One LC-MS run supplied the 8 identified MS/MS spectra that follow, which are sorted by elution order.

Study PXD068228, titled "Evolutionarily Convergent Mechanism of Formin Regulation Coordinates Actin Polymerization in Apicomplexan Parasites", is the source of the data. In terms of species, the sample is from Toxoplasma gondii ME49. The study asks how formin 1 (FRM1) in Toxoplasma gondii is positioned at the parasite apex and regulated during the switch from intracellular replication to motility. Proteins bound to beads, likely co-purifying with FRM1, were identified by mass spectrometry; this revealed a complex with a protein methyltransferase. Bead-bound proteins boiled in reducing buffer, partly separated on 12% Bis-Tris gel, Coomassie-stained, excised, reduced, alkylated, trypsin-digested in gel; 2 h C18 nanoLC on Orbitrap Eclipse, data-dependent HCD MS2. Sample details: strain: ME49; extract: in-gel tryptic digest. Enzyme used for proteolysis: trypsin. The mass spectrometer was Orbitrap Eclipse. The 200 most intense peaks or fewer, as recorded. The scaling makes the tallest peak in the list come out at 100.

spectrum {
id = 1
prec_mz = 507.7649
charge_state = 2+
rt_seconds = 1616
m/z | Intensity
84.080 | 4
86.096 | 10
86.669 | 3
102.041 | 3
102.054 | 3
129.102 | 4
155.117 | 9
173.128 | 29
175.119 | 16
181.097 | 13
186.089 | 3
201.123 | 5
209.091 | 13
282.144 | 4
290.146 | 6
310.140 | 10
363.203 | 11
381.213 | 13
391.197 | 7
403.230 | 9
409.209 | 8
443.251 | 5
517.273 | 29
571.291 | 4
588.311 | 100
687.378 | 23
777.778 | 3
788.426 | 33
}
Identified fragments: y(1) at 175.119; y(2) at 290.146; y(3) at 403.230; y(4) at 517.273; y(5) at 588.311; y(6) at 687.378; y(7) at 788.426; b(2)-H2O at 209.091; b(3)-H2O at 310.140; b(4)-H2O at 409.209; a(1) at 102.054; TV-CO internal at 173.128; AN internal at 186.089; TV internal at 201.123; imm(L/I) at 86.096
Call: EPTVANIDR
Conf.: firm, 99%
Species: Toxoplasma gondii

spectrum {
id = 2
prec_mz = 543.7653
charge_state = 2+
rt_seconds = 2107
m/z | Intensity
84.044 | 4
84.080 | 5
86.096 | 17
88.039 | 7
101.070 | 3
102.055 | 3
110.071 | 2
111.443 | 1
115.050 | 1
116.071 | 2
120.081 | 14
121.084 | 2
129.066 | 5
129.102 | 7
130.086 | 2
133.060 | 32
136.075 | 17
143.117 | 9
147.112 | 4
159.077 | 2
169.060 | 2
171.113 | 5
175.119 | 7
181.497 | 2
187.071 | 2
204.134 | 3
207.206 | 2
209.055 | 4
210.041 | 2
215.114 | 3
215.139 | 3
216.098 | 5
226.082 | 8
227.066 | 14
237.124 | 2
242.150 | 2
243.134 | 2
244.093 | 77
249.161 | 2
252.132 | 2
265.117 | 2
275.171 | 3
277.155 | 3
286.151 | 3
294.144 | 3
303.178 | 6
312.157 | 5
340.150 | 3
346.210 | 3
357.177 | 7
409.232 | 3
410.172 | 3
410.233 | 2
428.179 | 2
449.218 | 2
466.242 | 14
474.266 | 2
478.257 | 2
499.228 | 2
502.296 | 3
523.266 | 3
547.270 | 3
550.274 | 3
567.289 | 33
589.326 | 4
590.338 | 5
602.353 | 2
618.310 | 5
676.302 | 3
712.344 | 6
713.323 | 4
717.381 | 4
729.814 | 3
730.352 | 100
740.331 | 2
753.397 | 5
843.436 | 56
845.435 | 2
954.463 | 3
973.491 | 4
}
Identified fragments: y(1) at 175.119; y(3) at 303.178; y(4) at 466.242; y(5) at 567.289; y(6) at 730.352; y(7) at 843.436; b(2) at 244.093; b(3) at 357.177; y(2)-NH3 at 215.114; y(3)-NH3 at 286.151; y(4)-NH3 at 449.218; y(6)-H2O at 712.344; y(6)-NH3 at 713.323; y(8)-NH3 at 954.463; b(2)-H2O at 226.082; b(2)-NH3 at 227.066; b(3)-NH3 at 340.150; a(1) at 88.039; a(2) at 216.098; AG internal at 129.066; YT-CO internal at 237.124; QI internal at 242.150; IY-CO internal at 249.161; YT internal at 265.117; IY internal at 277.155; YTY-H2O internal at 410.172; YTY internal at 428.179; imm(Q-NH3) at 84.044; imm(L/I) at 86.096; imm(Q) at 101.070; imm(Y) at 136.075
Call: DQIYTYAGR
Conf.: firm, 99%
Species: Toxoplasma gondii

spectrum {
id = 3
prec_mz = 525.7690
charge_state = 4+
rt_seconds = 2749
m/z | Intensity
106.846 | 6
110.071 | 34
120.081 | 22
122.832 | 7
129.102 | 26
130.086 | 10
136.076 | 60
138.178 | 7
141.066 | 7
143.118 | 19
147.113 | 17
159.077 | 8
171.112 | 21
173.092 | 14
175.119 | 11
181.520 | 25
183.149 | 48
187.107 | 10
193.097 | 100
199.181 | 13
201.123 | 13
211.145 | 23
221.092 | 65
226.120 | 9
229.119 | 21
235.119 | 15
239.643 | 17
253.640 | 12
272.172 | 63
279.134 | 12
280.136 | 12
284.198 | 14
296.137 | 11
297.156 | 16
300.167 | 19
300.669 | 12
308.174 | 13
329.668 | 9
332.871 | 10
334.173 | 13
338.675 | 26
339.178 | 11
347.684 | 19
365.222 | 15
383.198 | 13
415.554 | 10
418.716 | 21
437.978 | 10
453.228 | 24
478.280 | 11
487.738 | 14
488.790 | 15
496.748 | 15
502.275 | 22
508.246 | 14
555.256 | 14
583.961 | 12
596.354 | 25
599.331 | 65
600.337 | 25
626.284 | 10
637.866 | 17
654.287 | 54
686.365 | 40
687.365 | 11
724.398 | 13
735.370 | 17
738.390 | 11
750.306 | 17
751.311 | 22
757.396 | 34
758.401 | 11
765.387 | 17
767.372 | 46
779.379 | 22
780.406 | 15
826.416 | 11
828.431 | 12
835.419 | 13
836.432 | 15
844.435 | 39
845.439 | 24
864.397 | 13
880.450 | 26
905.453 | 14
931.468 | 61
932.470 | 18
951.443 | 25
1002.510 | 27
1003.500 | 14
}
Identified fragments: y(1) at 147.113; y(3) at 365.222; y(4) at 502.275; y(5) at 599.331; y(5)^2 at 300.167; y(6) at 686.365; y(7) at 757.396; y(8) at 844.435; y(9) at 931.468; y(10) at 1002.510; y(15)^2 at 735.370; y(17)^2 at 835.419; b(2) at 221.092; b(3) at 334.173; y(1)-H2O at 129.102; y(1)-NH3 at 130.086; y(2)-NH3 at 201.123; y(8)-H2O at 826.416; a(2) at 193.097; SAH internal at 296.137; PHFA internal at 453.228; imm(H) at 110.071; imm(F) at 120.081; imm(Y) at 136.076; y(5)^2 M+1 at 300.669; y(5) M+1 at 600.337; y(6) M+1 at 687.365; y(7) M+1 at 758.401; y(8) M+1 at 845.439; y(9) M+1 at 932.470
Call: GYIPLSAHSTAASSASPHFAK
Conf.: firm, 99%
Species: Toxoplasma gondii

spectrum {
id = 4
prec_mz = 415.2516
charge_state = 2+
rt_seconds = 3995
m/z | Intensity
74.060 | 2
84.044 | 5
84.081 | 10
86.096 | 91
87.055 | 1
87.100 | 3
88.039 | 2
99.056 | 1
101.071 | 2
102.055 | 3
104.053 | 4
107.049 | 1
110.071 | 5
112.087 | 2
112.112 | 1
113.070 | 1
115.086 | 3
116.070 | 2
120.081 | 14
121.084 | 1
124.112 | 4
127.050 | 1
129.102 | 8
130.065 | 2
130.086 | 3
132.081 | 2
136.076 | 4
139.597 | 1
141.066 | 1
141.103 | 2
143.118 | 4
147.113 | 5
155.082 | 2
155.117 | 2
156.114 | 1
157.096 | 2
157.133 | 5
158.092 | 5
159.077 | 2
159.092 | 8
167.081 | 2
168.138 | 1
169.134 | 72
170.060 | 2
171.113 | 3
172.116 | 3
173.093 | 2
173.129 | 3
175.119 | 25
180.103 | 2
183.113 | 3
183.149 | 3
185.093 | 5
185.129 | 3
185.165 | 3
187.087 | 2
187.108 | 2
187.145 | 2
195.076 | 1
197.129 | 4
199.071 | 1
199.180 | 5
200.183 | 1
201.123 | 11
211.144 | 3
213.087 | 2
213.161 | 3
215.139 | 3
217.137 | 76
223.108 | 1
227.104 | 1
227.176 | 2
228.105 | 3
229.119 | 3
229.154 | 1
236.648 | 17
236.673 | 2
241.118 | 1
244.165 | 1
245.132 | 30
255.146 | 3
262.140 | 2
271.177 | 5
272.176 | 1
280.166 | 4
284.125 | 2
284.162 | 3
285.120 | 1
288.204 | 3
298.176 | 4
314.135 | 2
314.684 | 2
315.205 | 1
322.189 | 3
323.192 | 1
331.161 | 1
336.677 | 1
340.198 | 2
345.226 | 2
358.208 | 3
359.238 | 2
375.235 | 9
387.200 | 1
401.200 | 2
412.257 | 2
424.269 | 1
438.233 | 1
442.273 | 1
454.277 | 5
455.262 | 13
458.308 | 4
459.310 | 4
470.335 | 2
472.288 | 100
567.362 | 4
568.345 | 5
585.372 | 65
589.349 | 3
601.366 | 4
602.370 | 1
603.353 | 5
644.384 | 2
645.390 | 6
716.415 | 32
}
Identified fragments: y(1) at 175.119; y(2) at 288.204; y(3) at 375.235; y(4) at 472.288; y(4)^2 at 236.648; y(5) at 585.372; y(6) at 716.415; b(2) at 245.132; y(1)-NH3 at 158.092; y(2)-NH3 at 271.177; y(3)-NH3 at 358.208; y(4)-H2O at 454.277; y(5)-H2O at 567.362; y(5)-NH3 at 568.345; a(2) at 217.137; PS-CO internal at 157.096; PS-H2O internal at 167.081; SL-CO internal at 173.129; SL-H2O internal at 183.113; LP-CO internal at 183.149; PS internal at 185.093; SL internal at 201.123; LP internal at 211.144; LPS-H2O internal at 280.166; LPS internal at 298.176; imm(L/I) at 86.096; imm(M) at 104.053; imm(R-NH3) at 112.087; imm(L/I) M+1 at 87.100
Call: LMLPSLR
Conf.: firm, 99%
Species: Toxoplasma gondii

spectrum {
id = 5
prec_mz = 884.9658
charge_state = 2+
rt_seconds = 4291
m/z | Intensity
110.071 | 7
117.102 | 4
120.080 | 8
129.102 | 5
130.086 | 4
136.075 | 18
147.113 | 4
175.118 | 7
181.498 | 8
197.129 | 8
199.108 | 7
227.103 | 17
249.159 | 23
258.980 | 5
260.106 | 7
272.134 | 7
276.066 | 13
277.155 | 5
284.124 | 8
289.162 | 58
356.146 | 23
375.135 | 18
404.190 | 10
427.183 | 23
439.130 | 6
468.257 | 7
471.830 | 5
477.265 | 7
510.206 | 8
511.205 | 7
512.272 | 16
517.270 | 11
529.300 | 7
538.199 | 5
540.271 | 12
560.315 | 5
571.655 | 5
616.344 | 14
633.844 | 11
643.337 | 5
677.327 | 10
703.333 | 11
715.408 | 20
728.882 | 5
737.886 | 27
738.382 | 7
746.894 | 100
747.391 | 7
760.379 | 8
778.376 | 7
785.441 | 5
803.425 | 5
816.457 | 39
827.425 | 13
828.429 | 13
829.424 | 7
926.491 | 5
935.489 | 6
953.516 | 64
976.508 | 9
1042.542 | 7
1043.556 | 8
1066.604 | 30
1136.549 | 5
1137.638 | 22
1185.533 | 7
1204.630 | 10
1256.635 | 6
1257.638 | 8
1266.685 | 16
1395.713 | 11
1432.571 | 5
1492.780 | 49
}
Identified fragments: y(1) at 175.118; y(2) at 289.162; y(3) at 404.190; y(4) at 517.270; y(5) at 616.344; y(6) at 715.408; y(7) at 816.457; y(8) at 953.516; y(8)^2 at 477.265; y(9) at 1066.604; y(10) at 1137.638; y(11) at 1266.685; y(11)^2 at 633.844; y(12) at 1395.713; y(13) at 1492.780; y(13)^2 at 746.894; y(14)^2 at 803.425; b(2) at 277.155; b(6) at 703.333; y(2)-NH3 at 272.134; y(8)-H2O^2 at 468.257; y(10)-H2O^2 at 560.315; y(13)-H2O^2 at 737.886; a(2) at 249.159; PE-CO internal at 199.108; PE internal at 227.103; PEE internal at 356.146; PEEA internal at 427.183; PEEAL internal at 540.271; PEEALH internal at 677.327; imm(H) at 110.071; imm(Y) at 136.075; y(13)-H2O^2 M+1 at 738.382; y(13)^2 M+1 at 747.391
Call: YLPEEALHTVVIDNR
Conf.: firm, 99%
Species: Toxoplasma gondii
Likely co-fragmented peptide: VC(+57.02)DYVSATIGSQIDVSKPSNPDAVK [z=3] - y(1) at 147.113; b(2) at 260.106; b(3) at 375.135; y(5) at 529.300; b(4) at 538.199; y(6) at 643.337; y(8) at 827.425

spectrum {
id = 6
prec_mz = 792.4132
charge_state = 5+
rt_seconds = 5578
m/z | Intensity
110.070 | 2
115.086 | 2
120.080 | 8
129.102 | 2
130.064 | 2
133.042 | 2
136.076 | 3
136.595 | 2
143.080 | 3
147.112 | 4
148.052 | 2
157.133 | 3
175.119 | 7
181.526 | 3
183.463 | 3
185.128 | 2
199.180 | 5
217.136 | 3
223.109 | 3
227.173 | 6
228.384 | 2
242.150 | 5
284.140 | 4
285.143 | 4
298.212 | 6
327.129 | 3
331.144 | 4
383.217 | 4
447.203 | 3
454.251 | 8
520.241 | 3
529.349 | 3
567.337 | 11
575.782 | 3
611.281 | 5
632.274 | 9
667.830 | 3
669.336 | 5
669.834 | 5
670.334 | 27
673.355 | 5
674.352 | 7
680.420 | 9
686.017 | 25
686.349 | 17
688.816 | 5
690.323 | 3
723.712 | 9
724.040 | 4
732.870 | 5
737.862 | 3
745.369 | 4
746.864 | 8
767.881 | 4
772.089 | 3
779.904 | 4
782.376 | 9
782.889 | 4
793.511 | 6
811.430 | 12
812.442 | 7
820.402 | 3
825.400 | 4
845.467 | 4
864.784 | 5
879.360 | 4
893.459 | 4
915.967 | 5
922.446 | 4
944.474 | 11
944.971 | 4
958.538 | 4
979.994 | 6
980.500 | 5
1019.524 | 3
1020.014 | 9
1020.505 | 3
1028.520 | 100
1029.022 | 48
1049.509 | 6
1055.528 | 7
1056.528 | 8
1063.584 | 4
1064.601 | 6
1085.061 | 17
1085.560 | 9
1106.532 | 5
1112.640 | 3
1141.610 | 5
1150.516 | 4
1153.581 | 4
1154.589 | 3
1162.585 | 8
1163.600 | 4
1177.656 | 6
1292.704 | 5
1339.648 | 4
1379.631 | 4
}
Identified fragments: y(1) at 175.119; y(3) at 383.217; y(4) at 454.251; y(5) at 567.337; y(6) at 680.420; y(11) at 1292.704; y(13)^2 at 779.904; y(16)^2 at 915.967; y(17)^2 at 944.474; y(18)^2 at 979.994; y(19)^2 at 1028.520; y(19)^3 at 686.017; y(20)^2 at 1085.061; y(20)^3 at 723.712; y(21)^2 at 1141.610; b(2) at 143.080; b(11) at 1049.509; b(12) at 1162.585; b(14) at 1379.631; b(14)^2 at 690.323; b(15)^2 at 746.864; b(16)^2 at 782.376; y(19)-H2O^2 at 1019.524; y(19)-NH3^2 at 1020.014; b(15)-H2O^2 at 737.862; a(2) at 115.086; AL-CO internal at 157.133; AL internal at 185.128; LL-CO internal at 199.180; LL internal at 227.173; QL internal at 242.150; LAL internal at 298.212; LC(+57.02)G internal at 331.144; imm(H) at 110.070; imm(C(cam)) at 133.042; y(19)^3 M+1 at 686.349; y(20)^3 M+1 at 724.040; y(17)^2 M+1 at 944.971; y(18)^2 M+1 at 980.500; y(19)^2 M+1 at 1029.022; y(20)^2 M+1 at 1085.560
Call: AASIDPTHQGALC(+57.02)GLALLLPAGGSQHEDQQQLLLAAHR
Conf.: firm, 99%
Species: Toxoplasma gondii

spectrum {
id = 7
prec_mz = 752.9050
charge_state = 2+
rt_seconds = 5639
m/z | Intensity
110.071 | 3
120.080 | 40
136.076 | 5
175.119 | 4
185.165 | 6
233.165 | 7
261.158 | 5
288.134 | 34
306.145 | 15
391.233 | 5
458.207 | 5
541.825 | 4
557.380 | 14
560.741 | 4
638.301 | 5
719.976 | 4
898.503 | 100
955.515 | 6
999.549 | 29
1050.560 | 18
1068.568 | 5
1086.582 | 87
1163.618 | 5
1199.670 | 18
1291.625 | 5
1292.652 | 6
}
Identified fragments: y(1) at 175.119; y(5) at 557.380; y(8) at 898.503; y(9) at 999.549; y(10) at 1086.582; y(11) at 1199.670; b(3) at 306.145; y(10)-H2O at 1068.568; b(3)-H2O at 288.134; FL-CO internal at 233.165; FL internal at 261.158; imm(F) at 120.080
Call: ASFLSTPEDLLGVR
Conf.: good, 90%
Species: Toxoplasma gondii

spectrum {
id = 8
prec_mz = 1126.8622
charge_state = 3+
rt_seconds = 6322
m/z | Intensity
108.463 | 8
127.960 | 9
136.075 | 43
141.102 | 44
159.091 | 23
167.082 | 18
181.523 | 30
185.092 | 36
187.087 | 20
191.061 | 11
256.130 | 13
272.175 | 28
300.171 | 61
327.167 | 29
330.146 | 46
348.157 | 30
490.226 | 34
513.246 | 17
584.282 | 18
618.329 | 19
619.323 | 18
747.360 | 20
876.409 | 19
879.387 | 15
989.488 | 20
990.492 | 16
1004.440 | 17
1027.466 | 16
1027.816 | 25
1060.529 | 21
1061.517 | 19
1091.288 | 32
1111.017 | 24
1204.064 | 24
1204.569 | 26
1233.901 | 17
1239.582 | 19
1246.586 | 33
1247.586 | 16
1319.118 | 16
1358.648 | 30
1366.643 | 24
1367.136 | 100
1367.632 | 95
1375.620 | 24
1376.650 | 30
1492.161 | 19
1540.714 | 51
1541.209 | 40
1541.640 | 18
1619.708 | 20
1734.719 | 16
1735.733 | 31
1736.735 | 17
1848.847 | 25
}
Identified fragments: y(4) at 490.226; y(5) at 618.329; y(6) at 747.360; y(7) at 876.409; y(8) at 989.488; y(9) at 1060.529; y(11) at 1246.586; y(12) at 1375.620; y(14) at 1619.708; y(15) at 1734.719; y(25)^2 at 1366.643; b(2) at 300.171; a(2) at 272.175; PSA internal at 256.130; PSAA internal at 327.167; PSY-H2O internal at 330.146; PSY internal at 348.157; PSAAW internal at 513.246; PSAAWA internal at 584.282; imm(Y) at 136.075; imm(W) at 159.091; y(8) M+1 at 990.492; y(11) M+1 at 1247.586; y(15) M+1 at 1735.733; y(15) M+2 at 1736.735
Call: LWPSYPSAAWASTLLDEDEGEALEEKGEER
Conf.: good, 90%
Species: Toxoplasma gondii